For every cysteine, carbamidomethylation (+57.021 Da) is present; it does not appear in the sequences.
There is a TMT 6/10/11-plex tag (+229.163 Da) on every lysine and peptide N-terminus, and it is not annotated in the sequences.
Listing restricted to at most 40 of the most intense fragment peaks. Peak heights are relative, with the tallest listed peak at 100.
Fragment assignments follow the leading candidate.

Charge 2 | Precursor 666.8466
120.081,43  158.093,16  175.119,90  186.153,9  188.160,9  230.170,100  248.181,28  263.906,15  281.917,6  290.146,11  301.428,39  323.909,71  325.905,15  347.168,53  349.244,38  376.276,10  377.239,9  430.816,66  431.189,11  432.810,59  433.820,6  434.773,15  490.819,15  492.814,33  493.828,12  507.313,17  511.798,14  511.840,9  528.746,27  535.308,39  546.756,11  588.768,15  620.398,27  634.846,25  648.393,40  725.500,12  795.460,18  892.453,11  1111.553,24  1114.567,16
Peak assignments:
  175.119 y1 +R
  290.146 y2 +D
  377.239 b1 +F
  535.308 b3 +GT
  648.393 b4 +L
  795.460 b5 +F
  158.093 y1-NH3
  892.453 y8-CH4SO
  349.244 a1
  507.313 a3
  620.398 a4
  634.846 parent-CH4SO++
  120.081 F immonium
  230.170 tag ion
Potential peptides:
1. FGTLFTM[Oxidation]DR (very strong, 99%)
Formula: C57[13C]4H94N13[15N]O17S | Mass error: +3.0 ppm | Protein: Transforming growth factor-beta-induced protein ig-h3 (Tgfbi, P82198) | Species: Mus musculus

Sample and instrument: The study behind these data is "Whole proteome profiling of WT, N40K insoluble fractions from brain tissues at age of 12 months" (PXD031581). Organism(s): Mus musculus. Conditions of this sample: run type: fraction series; material: hippocampus; time: 12 months of age; extract: RIPA-insoluble fraction (8 M urea, 2% SDS); tmt mix: wild type and N40K transgenic; fraction: 35. The protease here was trypsin. Fragment spectra were generated by HCD and measured on Q Exactive HF.